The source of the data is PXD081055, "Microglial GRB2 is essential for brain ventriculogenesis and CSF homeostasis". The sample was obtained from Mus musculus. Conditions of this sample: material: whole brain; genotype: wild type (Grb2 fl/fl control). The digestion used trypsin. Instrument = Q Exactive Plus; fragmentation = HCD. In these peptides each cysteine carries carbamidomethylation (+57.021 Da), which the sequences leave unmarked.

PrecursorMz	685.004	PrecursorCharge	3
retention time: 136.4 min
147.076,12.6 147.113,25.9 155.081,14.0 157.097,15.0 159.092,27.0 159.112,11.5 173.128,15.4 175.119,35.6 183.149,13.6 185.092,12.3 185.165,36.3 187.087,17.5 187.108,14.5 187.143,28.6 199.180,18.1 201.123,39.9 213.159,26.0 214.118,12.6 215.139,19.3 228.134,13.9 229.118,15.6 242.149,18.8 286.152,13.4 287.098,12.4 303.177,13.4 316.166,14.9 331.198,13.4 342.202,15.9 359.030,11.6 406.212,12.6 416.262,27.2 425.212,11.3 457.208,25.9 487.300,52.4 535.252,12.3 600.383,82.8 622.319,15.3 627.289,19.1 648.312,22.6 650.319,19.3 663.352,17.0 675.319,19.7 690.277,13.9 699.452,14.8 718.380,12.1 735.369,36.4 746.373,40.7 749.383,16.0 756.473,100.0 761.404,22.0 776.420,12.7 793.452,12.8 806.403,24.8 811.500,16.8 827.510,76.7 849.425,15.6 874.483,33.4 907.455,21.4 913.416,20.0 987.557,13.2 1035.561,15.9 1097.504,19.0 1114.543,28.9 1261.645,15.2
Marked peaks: y1+ = 147.113 | y3+ = 457.208 | y7+ = 913.416 | y9+ = 1097.504 | b7+ = 746.373 | b10-H2O+ = 1035.561 | a7+ = 718.380
Proposed sequence: YPLESGVPLPSPMDLM[Oxidation]YK (medium, 75%); or YPLESGVPLPSPM[Oxidation]DLMYK (very low, 15%)
Too few site-determining ions to place the modification firmly.
Likely co-fragmented peptide: VIESTQGLGNDLAGVLALQR (3+, m/z 685.38): y1+ = 175.119 | b2+ = 213.159 | y2+ = 303.177 | b3+ = 342.202 | y3+ = 416.262 | y4+ = 487.300 | y5+ = 600.383 | y6+ = 699.452 | y7+ = 756.473 | y8+ = 827.510 | b11+ = 1114.543